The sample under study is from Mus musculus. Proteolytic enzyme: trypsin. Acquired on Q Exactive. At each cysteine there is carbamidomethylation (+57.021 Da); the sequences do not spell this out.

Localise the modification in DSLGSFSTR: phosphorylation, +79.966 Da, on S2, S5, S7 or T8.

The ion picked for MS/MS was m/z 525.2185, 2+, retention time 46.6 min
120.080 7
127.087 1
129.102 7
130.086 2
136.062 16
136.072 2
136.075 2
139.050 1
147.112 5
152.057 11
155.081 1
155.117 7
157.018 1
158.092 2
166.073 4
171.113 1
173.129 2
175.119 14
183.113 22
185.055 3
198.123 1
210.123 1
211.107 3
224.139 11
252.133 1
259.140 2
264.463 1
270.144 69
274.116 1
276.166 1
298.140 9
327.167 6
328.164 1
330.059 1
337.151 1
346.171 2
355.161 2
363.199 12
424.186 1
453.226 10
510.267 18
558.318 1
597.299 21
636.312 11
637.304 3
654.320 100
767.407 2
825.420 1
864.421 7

The site of modification is S2; the peptide is DS(+79.97)LGSFSTR. The signal assigned to y5 at 597.299, y6 at 654.320 and y7 at 767.407 is compatible with S2 and not with S5. A fit to y4 at 510.267, y5 at 597.299 and y6 at 654.320 is obtained with S2 and not with S7. Judged by y4 at 510.267, y5 at 597.299 and y6 at 654.320, the fit is to S2 and not to T8.

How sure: 99%
Identified fragments: 175.119 y1, 276.166 y2, 363.199 y3, 510.267 y4, 597.299 y5, 654.320 y6, 767.407 y7, 158.092 y1-NH3, 259.140 y2-NH3, 346.171 y3-NH3, 636.312 y6-H2O, 185.055 b2-H3PO4, 298.140 b3-H3PO4, 355.161 b4-H3PO4, 171.113 int(LG), 120.080 immonium F